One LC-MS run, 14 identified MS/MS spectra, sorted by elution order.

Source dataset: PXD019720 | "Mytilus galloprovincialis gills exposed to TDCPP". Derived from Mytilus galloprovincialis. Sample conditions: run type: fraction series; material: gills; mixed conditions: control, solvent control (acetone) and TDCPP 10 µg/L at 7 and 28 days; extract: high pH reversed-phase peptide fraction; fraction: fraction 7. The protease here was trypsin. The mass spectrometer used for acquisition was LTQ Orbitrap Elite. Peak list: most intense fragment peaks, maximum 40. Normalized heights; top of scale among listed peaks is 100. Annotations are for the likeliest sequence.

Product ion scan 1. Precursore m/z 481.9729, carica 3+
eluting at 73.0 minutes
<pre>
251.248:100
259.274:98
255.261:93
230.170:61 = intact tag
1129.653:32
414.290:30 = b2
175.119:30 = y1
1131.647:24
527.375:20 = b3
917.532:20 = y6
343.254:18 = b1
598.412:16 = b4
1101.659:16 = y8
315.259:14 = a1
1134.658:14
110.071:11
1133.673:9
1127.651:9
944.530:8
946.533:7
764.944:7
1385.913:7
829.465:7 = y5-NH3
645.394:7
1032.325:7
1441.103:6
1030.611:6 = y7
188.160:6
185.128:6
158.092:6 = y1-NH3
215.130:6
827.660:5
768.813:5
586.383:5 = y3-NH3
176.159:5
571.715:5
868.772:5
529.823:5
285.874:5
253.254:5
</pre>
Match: (tmt)-LALANEK(tmt)AR - high
Elemental formula: C58[13C]8H116N16[15N]2O17; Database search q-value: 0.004; From protein: U-box domain-containing protein (MGAL_10B000890, A0A8B6HT10)

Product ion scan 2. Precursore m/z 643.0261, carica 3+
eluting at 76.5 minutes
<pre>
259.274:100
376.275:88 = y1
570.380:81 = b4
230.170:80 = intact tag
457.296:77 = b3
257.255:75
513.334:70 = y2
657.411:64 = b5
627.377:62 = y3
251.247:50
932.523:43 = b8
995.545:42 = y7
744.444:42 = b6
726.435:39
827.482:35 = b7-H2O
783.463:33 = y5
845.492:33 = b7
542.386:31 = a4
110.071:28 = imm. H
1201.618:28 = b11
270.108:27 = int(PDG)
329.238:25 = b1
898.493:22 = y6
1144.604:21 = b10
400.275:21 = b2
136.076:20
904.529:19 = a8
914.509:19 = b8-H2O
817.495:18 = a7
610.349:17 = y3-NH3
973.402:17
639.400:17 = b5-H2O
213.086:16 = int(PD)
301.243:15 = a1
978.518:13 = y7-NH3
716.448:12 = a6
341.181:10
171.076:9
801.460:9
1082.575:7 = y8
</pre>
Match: (tmt)-VAGISSTSPDGVNHK(tmt) - high
Elemental formula: C77[13C]8H141N21[15N]2O27; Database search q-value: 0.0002; From protein: Tumor necrosis factor ligand superfamily member 10 (MGAL_10B011385, A0A8B6DJQ5)

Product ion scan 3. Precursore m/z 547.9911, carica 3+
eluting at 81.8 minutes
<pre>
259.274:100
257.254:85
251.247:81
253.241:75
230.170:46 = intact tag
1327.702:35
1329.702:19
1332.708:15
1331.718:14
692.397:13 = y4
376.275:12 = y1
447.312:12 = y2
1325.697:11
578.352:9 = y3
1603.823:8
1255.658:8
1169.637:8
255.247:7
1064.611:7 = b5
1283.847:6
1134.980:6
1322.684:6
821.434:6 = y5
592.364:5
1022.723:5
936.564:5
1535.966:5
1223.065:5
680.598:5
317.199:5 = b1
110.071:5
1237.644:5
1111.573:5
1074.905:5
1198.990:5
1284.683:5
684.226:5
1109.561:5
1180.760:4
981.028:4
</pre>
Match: (tmt)-SK(tmt)FENMAK(tmt) - fairly high
Elemental formula: C65[13C]12H127N14[15N]3O19S; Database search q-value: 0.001; From protein: Cortactin (MGAL_10B060792, A0A8B6BP95)

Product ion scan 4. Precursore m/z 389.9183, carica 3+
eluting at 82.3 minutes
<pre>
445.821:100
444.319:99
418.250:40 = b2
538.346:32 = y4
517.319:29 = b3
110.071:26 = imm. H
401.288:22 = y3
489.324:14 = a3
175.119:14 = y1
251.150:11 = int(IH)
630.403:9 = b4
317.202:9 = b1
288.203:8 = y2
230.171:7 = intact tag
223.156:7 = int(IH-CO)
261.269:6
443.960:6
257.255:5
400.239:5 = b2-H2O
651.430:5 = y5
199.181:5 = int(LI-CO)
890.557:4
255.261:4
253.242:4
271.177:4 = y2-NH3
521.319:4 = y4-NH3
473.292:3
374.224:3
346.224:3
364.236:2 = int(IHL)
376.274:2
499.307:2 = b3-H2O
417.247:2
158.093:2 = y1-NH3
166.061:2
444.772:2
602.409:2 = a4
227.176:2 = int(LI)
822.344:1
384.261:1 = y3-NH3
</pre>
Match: (tmt)-STVIHLIR - high
Elemental formula: C50[13C]4H95N14[15N]O13; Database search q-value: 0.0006; From protein: SCO-spondin (MGAL_10B040589, A0A8B6DPQ0)

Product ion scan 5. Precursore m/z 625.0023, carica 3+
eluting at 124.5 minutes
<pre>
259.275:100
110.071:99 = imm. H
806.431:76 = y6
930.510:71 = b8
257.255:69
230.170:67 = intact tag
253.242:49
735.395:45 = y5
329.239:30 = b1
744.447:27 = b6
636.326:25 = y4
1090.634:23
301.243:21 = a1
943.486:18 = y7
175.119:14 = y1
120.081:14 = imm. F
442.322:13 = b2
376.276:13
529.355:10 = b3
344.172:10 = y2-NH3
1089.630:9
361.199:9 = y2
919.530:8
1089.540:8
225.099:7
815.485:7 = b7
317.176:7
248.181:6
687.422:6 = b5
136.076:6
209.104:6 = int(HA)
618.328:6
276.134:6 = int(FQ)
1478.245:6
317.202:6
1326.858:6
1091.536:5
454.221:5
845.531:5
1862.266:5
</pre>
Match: (tmt)-VISTGGADHAVFQWR - high
Elemental formula: C82[13C]4H130N23[15N]O23; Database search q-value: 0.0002

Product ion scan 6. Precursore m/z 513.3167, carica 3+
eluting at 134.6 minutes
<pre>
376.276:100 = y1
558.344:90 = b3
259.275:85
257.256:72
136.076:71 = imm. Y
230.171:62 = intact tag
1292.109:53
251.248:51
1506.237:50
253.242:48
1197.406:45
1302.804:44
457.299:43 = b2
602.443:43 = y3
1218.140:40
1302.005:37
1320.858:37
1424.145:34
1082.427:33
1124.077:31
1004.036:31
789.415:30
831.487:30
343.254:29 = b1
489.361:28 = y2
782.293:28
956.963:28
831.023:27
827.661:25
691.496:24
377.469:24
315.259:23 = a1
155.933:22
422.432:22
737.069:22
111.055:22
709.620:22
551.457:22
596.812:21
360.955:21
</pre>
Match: (tmt)-INTYTNLIK(tmt) - high
Elemental formula: C65[13C]8H122N14[15N]2O19; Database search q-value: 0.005; From protein: Oligomycin sensitivity conferral protein (MGAL_10B052237, A0A8B6F8A8)

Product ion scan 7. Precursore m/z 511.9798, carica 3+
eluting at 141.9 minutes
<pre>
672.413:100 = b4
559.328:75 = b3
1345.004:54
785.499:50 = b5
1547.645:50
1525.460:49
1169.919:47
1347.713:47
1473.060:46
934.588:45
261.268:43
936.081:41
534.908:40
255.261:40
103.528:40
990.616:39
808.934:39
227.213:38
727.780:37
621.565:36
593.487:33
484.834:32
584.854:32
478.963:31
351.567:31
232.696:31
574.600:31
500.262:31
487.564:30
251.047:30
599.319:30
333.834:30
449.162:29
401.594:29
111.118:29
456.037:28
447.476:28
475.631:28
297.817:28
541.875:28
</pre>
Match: (tmt)-LESIIASSAGK(tmt) - fairly high
Elemental formula: C62[13C]8H122N14[15N]2O21; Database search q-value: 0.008

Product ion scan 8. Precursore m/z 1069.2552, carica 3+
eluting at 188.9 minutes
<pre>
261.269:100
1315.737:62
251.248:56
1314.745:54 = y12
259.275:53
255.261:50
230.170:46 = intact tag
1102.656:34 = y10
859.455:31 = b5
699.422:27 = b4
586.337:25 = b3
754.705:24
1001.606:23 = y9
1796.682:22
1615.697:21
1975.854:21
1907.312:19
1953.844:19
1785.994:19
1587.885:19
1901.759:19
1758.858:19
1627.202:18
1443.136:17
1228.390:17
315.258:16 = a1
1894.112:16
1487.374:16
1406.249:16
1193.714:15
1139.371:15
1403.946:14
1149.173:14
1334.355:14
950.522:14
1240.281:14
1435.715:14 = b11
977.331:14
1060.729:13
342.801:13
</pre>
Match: (tmt)-LNEIC(cam)VSTSDSVK(tmt)PDTPLLFSGLVR - fairly high
Elemental formula: C136[13C]8H239N33[15N]2O44S; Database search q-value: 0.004

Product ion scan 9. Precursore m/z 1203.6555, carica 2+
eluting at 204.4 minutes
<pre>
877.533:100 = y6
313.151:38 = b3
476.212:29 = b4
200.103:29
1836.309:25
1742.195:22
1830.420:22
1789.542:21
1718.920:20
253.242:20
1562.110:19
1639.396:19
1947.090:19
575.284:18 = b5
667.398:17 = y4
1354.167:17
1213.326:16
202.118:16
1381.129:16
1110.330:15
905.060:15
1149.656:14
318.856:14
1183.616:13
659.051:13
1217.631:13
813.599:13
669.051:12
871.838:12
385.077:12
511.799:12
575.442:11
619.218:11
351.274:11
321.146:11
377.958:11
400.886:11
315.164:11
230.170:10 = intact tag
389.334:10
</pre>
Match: (ac)-AAQYVASAGLTAVFHPIGYAK(tmt) - fairly high
Elemental formula: C110[13C]4H173N26[15N]O30; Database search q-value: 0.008; From protein: Mitochondrial carrier (MGAL_10B090747, A0A8B6CZS1)

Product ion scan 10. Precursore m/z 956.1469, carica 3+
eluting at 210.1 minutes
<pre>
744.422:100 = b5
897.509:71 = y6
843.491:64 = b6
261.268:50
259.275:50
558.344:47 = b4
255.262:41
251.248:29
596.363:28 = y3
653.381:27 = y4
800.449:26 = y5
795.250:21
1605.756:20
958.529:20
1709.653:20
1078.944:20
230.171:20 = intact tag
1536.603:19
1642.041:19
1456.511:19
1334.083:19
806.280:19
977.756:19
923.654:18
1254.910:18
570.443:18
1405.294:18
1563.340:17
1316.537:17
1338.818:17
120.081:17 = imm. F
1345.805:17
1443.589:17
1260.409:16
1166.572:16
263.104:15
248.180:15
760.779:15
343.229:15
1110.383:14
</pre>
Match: (tmt)-AGTVWVNC(cam)YDVFDAAAPFGGYK(tmt) - fairly high
Elemental formula: C128[13C]8H194N28[15N]2O36S; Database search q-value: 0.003; From protein: aldehyde dehydrogenase (NAD(+)) (MGAL_10B044664, A0A8B6CHV9)

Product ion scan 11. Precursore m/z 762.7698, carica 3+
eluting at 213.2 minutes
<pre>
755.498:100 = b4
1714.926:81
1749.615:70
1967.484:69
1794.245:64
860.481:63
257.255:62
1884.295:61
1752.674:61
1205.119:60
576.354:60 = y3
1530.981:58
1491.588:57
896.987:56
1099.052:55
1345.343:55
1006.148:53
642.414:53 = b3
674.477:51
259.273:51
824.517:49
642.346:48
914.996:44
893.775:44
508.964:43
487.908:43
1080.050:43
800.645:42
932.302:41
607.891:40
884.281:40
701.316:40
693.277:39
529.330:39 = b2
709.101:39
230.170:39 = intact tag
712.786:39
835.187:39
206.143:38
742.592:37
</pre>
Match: (tmt)-WLLLC(cam)NPGLSDVIAEK(tmt) - fairly high
Elemental formula: C99[13C]8H174N22[15N]2O28S; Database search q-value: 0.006; From protein: Alpha-1,4 glucan phosphorylase (MGAL_10B047227, A0A8B6CW94)

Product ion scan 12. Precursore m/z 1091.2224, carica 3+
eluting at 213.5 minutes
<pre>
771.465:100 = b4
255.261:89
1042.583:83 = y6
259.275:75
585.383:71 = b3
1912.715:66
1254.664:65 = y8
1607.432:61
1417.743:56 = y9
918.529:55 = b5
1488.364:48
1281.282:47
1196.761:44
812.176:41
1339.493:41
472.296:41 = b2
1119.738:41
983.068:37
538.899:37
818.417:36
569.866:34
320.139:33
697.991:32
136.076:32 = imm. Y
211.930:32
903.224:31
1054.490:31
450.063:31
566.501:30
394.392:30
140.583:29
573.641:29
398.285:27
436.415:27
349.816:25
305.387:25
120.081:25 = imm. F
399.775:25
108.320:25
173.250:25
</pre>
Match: (tmt)-ELLWFYQDGC(cam)SLIYPDK(tmt)FEAYR - fairly high
Elemental formula: C149[13C]8H225N31[15N]2O41S; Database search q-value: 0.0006

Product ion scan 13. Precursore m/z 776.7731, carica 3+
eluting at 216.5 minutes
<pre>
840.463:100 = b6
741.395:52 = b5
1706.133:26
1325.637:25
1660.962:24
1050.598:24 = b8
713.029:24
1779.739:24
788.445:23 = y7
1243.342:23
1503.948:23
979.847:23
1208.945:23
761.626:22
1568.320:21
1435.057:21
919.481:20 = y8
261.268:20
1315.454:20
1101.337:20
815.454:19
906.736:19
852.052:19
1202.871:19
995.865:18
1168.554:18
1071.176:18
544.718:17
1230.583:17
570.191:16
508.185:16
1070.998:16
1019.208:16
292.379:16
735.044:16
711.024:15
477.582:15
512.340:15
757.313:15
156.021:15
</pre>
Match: (tmt)-ADIPDVPIVFIMGGPGSGK(tmt) - fairly high
Elemental formula: C101[13C]8H176N22[15N]2O29S; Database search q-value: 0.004; From protein: adenylate kinase (MGAL_10B065799, A0A8B6BEU5)

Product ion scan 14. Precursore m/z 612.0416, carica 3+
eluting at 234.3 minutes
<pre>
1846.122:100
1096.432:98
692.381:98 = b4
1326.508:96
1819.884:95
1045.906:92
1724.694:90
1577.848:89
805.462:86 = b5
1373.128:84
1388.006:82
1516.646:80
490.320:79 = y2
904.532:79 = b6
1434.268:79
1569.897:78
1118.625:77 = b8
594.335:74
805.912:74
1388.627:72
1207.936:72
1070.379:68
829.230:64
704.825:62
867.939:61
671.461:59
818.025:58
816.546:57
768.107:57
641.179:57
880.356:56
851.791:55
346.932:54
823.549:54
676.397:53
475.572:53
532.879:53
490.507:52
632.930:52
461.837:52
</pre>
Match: (tmt)-VFESLVVDLINK(tmt) - fairly high
Elemental formula: C80[13C]8H146N16[15N]2O23; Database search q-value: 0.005